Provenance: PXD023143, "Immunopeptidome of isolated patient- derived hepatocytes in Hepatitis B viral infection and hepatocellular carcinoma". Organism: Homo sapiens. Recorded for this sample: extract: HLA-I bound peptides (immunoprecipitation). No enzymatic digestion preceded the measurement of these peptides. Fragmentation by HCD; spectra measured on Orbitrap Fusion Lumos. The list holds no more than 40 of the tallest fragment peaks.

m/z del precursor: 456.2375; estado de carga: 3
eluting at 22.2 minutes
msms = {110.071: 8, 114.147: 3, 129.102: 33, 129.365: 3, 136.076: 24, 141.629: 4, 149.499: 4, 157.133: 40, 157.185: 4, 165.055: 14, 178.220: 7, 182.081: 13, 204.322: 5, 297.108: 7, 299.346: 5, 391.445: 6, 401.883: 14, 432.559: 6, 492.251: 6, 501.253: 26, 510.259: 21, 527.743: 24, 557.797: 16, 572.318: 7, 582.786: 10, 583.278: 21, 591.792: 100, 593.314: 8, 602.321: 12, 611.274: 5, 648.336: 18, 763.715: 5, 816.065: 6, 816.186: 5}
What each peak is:
182.081,y1 +Y
297.108,y2 +D
611.274,y5 +KEG
527.743,y9++
591.792,y10++ +K
648.336,y11++ +L
432.559,y11+++
593.314,b11++
582.786,y10-H2O++
583.278,y10-NH3++
157.133,a2
136.076,immonium Y
Plausible peptides:
1. ALKTRADKEGDY (almost certain, 99%)
Chemical formula: C58H95N17O21
Backbone bonds with an ion: 6 of 11
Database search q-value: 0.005
Protein: Short/branched chain specific acyl-CoA dehydrogenase, mitochondrial (ACADSB, P45954)
Neutral mass: 1365.691 Da